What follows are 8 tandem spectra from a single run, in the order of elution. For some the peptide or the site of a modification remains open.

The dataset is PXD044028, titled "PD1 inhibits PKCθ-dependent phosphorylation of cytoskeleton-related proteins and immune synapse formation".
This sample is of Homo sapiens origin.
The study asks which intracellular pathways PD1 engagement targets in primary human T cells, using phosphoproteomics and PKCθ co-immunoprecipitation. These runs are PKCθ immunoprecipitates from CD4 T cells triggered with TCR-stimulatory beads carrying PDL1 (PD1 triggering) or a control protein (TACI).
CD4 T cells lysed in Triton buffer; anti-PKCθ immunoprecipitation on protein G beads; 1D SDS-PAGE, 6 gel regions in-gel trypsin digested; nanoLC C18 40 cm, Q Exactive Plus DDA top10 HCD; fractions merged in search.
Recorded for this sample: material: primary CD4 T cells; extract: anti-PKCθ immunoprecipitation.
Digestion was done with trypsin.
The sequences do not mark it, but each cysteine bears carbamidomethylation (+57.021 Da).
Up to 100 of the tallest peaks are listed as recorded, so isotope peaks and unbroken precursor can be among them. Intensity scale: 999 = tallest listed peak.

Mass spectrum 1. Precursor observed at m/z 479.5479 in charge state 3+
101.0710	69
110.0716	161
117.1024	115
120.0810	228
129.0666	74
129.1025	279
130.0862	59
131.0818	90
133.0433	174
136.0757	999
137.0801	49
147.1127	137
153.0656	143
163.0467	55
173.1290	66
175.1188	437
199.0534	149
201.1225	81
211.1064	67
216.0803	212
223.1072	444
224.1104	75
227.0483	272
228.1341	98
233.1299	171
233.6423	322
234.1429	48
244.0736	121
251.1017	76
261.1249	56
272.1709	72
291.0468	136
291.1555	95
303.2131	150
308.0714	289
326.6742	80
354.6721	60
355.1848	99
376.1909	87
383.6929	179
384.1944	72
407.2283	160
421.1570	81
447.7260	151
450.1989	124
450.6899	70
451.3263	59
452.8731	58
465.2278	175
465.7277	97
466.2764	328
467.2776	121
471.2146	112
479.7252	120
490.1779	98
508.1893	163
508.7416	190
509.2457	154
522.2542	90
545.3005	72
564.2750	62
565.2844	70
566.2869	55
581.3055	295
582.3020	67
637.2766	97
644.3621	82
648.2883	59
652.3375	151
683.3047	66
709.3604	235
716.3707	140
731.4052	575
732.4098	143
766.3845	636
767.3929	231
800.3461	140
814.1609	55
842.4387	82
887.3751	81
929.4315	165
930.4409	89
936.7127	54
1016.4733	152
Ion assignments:
  175.1188 y1
  303.2131 y2
  466.2764 y3
  233.6423 y3²⁺
  581.3055 y4
  291.1555 y4²⁺
  652.3375 y5
  326.6742 y5²⁺
  709.3604 y6
  355.1848 y6²⁺
  766.3845 y7
  383.6929 y7²⁺
  465.2278 y8²⁺
  1016.4733 y9
  508.7416 y9²⁺
  565.2844 y10²⁺
  308.0714 b2
  421.1570 b3
  508.1893 b4
  564.2750 y4-NH3
  244.0736 b2-CH4SO
  490.1779 b4-H2O
  133.0433 a1
  101.0710 int(GA-CO)
  129.0666 int(GA)
  173.1290 int(IS-CO)
  201.1225 int(IS)
  223.1072 int(SY-CO)
  233.1299 int(M[Oxidation]I-CO)
  251.1017 int(SY)
  261.1249 int(M[Oxidation]I)
  136.0757 immonium Y
  137.0801 immonium Y M+1
  224.1104 int(SY-CO) M+1
  234.1429 y3²⁺ M+1
  384.1944 y7²⁺ M+1
  465.7277 y8²⁺ M+1
  467.2776 y3 M+1
  509.2457 y9²⁺ M+1
  767.3929 y7 M+1
Best candidate: CM[Oxidation]ISYGGADYKR
Assignment confidence: 99%
Mods: oxidation on M2 | Explained intensity: 58% | Protein match: Programmed cell death 1 ligand 1 (CD274, Q9NZQ7)

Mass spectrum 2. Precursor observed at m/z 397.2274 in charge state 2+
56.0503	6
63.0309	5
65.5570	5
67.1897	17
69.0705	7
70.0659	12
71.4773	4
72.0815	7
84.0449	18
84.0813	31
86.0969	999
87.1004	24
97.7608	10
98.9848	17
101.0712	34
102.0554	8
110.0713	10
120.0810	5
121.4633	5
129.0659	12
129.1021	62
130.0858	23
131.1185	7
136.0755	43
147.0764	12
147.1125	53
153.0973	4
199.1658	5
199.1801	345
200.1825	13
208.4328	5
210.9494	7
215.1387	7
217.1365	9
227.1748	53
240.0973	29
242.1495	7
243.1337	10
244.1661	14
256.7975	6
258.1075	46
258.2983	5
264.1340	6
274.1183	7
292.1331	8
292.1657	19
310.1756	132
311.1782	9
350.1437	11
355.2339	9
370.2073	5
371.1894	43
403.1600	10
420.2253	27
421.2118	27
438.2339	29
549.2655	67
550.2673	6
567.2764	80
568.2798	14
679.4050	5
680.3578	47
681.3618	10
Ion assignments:
  147.1125 y1
  310.1756 y2
  567.2764 y5
  680.3578 y6
  227.1748 b2
  129.1021 y1-H2O
  130.0858 y1-NH3
  292.1657 y2-H2O
  549.2655 y5-H2O
  199.1801 a2
  258.1075 int(DAA)
  371.1894 int(LDAA)
  84.0813 immonium K-NH3
  86.0969 immonium L/I
  136.0755 immonium Y
  87.1004 immonium L/I M+1
  200.1825 a2 M+1
  311.1782 y2 M+1
  550.2673 y5-H2O M+1
  568.2798 y5 M+1
  681.3618 y6 M+1
Best candidate: LLDAAYK
Assignment confidence: 75%

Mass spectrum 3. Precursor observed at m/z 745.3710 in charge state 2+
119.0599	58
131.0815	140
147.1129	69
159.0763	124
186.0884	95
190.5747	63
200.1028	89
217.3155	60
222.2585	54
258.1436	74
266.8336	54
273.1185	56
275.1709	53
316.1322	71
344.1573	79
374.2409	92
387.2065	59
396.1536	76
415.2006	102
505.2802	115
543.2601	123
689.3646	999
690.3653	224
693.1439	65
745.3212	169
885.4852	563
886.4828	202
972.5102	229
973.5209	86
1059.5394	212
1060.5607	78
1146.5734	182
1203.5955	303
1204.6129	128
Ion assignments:
  147.1129 y1
  275.1709 y2
  374.2409 y3
  505.2802 y4
  689.3646 y6
  885.4852 y8
  972.5102 y9
  1059.5394 y10
  1146.5734 y11
  1203.5955 y12
  159.0763 b2
  344.1573 b4
  258.1436 y2-NH3
  131.0815 a2
  186.0884 int(QG)
  200.1028 int(AQ)
  273.1185 int(QGS)
  316.1322 int(PSM)
  415.2006 int(VPSM)
  543.2601 int(PSMVQ)
  690.3653 y6 M+1
  886.4828 y8 M+1
  973.5209 y9 M+1
Best candidate: SAQGSSSPVPSMVQK
Assignment confidence: 99%
Mods: none | Explained intensity: 83% | Protein match: Nuclear pore complex protein Nup214 (NUP214, P35658)

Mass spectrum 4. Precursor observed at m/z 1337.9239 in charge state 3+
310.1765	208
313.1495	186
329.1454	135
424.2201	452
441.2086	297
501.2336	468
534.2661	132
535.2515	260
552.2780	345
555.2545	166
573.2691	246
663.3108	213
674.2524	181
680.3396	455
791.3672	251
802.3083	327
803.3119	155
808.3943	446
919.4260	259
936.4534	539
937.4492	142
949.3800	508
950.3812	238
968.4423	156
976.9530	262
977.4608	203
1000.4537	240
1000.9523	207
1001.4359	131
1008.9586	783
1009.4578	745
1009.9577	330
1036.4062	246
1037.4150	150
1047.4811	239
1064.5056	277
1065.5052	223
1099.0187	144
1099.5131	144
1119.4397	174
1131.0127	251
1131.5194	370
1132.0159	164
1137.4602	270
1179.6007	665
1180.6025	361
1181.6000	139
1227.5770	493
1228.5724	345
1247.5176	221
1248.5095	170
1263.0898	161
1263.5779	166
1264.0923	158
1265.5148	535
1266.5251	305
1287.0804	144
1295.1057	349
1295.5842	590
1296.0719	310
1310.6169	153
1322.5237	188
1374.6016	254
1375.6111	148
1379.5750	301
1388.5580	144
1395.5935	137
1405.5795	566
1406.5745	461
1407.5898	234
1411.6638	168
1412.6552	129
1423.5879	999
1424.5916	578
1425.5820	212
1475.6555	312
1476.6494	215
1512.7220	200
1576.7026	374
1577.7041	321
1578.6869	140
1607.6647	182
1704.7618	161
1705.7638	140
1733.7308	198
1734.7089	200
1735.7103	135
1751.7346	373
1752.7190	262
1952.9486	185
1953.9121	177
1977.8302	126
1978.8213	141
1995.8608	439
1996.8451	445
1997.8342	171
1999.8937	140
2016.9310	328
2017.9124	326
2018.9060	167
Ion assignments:
  310.1765 y2
  424.2201 y3
  552.2780 y4
  680.3396 y5
  808.3943 y6
  936.4534 y7
  1064.5056 y8
  1227.5770 y9
  1374.6016 y10
  1475.6555 y11
  1576.7026 y12
  1704.7618 y13
  2016.9310 y16
  1008.9586 y16²⁺
  1131.0127 y18²⁺
  1295.1057 y22²⁺
  674.2524 b6
  802.3083 b7
  949.3800 b8
  1036.4062 b9
  1137.4602 b10
  1265.5148 b11
  1322.5237 b12
  1423.5879 b13
  1607.6647 b15
  1751.7346 b17
  1995.8608 b19
  534.2661 y4-H2O
  535.2515 y4-NH3
  663.3108 y5-NH3
  791.3672 y6-NH3
  919.4260 y7-NH3
  1047.4811 y8-NH3
  1310.6169 y10-CH4SO
  1411.6638 y11-CH4SO
  1999.8937 y16-NH3
  976.9530 y16-CH4SO²⁺
  1000.4537 y16-NH3²⁺
  1099.0187 y18-CH4SO²⁺
  1263.0898 y22-CH4SO²⁺
  1119.4397 b10-H2O
  1247.5176 b11-H2O
  1405.5795 b13-H2O
  1733.7308 b17-H2O
  1734.7089 b17-NH3
  1977.8302 b19-H2O
  1395.5935 a13
  313.1495 int(PSQ)
  329.1454 int(PSGS)
  441.2086 int(PSQQ)
  573.2691 int(PSGSPF)
  803.3119 b7 M+1
  937.4492 y7 M+1
  950.3812 b8 M+1
  977.4608 y16-CH4SO²⁺ M+1
  1000.9523 y16-NH3²⁺ M+1
  1009.4578 y16²⁺ M+1
  1009.9577 y16²⁺ M+2
  1037.4150 b9 M+1
  1065.5052 y8 M+1
  1099.5131 y18-CH4SO²⁺ M+1
  1131.5194 y18²⁺ M+1
  1132.0159 y18²⁺ M+2
  1228.5724 y9 M+1
  1266.5251 b11 M+1
  1375.6111 y10 M+1
  1406.5745 b13-H2O M+1
  1407.5898 b13-H2O M+2
  1412.6552 y11-CH4SO M+1
  1424.5916 b13 M+1
  1476.6494 y11 M+1
  1577.7041 y12 M+1
  1705.7638 y13 M+1
  1735.7103 b17-NH3 M+1
  1978.8213 b19-H2O M+1
Best candidate: HDSYGNQFSTQGTPSGSPFPSQQTTM[Oxidation]YQQQQQNYK
Assignment confidence: 99%
Mods: oxidation on M26 | Explained intensity: 77% | Protein match: AT-rich interactive domain-containing protein 1A (ARID1A, O14497)

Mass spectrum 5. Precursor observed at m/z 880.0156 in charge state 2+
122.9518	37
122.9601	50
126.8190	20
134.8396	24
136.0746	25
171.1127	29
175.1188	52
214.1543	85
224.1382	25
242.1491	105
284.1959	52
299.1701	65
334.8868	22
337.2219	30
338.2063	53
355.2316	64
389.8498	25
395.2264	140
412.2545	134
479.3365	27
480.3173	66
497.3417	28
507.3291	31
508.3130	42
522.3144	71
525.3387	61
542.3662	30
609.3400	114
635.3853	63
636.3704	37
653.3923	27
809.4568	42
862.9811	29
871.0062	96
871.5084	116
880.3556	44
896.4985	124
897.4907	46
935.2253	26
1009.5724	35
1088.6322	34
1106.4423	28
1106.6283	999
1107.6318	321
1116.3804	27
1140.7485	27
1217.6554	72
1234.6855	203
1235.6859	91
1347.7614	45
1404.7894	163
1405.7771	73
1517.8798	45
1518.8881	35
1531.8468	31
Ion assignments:
  175.1188 y1
  522.3144 y4
  609.3400 y5
  809.4568 y7
  896.4985 y8
  1009.5724 y9
  1106.6283 y10
  1234.6855 y11
  1347.7614 y12
  1404.7894 y13
  1517.8798 y14
  242.1491 b2
  355.2316 b3
  412.2545 b4
  525.3387 b5
  653.3923 b6
  1088.6322 y10-H2O
  1217.6554 y11-NH3
  224.1382 b2-H2O
  337.2219 b3-H2O
  338.2063 b3-NH3
  395.2264 b4-NH3
  507.3291 b5-H2O
  508.3130 b5-NH3
  635.3853 b6-H2O
  636.3704 b6-NH3
  214.1543 a2
  497.3417 a5
  871.0062 precursor-H2O²⁺
  871.5084 precursor-NH3²⁺
  171.1127 int(LG)
  284.1959 int(LLG)
  299.1701 int(GLQ)
  1107.6318 y10 M+1
  1235.6859 y11 M+1
  1518.8881 y14 M+1
Best candidate: QLLGLQPISTVSPLHR
Assignment confidence: 99%
Mods: none | Explained intensity: 85% | Protein match: Protein mono-ADP-ribosyltransferase PARP4 (PARP4, Q9UKK3)

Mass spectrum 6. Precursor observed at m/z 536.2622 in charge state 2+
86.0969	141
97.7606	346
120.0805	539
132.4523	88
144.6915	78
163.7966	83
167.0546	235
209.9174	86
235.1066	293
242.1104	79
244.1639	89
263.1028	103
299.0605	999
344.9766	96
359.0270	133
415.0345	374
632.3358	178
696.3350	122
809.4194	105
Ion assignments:
  244.1639 y2
  696.3350 y6
  809.4194 y7
  263.1028 b2
  632.3358 y6-CH4SO
  235.1066 a2
  86.0969 immonium L/I
  120.0805 immonium F
Best candidate: DFLAM[Oxidation]FSPK
Assignment confidence: 90%
Mods: oxidation on M5 | Explained intensity: 38% | Protein match: Leupaxin (LPXN, O60711)

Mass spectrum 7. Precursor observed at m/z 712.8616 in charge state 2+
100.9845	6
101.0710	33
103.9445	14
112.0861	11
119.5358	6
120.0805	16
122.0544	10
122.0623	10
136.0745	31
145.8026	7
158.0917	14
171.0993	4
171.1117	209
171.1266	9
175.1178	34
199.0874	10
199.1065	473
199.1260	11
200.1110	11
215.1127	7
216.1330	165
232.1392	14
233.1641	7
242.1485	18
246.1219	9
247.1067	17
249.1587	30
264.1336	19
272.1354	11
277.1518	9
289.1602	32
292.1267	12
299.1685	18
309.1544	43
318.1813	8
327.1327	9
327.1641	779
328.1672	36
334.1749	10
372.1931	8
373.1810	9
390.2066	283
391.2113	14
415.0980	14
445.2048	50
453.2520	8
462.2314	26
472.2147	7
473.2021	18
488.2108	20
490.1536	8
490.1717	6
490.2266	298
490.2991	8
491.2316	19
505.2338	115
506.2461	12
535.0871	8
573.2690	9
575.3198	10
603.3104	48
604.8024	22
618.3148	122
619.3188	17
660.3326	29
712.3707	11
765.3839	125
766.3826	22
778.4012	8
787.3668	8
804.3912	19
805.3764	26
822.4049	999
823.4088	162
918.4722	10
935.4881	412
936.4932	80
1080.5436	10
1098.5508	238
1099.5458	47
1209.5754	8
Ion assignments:
  175.1178 y1
  390.2066 y3
  804.3912 y6
  1080.5436 y8
  1209.5754 y9
  216.1330 b2
  158.0917 y1-NH3
  372.1931 y3-H2O
  373.1810 y3-NH3
  787.3668 y6-NH3
  660.3326 y10-H2O²⁺
  199.1065 b2-NH3
  327.1641 b3-H2O
  490.2266 b4-H2O
  603.3104 b5-H2O
  249.1587 int(YI-CO)
  277.1518 int(YI)
  101.0710 immonium Q
  112.0861 immonium R-NH3
  136.0745 immonium Y
  200.1110 b2-NH3 M+1
  328.1672 b3-H2O M+1
  391.2113 y3 M+1
  491.2316 b4-H2O M+1
Best candidate: SKEYIEREQSR
Assignment confidence: 55%

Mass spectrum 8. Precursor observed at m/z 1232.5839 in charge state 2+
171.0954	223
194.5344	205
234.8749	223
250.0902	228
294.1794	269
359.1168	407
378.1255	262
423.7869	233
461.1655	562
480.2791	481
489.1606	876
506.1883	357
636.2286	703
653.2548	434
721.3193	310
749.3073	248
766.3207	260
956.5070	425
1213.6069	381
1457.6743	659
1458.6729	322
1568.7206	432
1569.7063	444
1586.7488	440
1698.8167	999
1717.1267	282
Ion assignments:
  294.1794 y2
  480.2791 y4
  956.5070 y8
  1213.6069 y11
  1457.6743 y13
  1698.8167 y15
  359.1168 b3
  506.1883 b4
  653.2548 b5
  1568.7206 y14-NH3
  489.1606 b4-NH3
  636.2286 b5-NH3
  749.3073 b6-NH3
  378.1255 int(DDF)
  1458.6729 y13 M+1
Best candidate: QDDFFILQEDAADSFLESVFK
Assignment confidence: 90%
Mods: none | Explained intensity: 68% | Protein match: Unconventional myosin-If (MYO1F, O00160)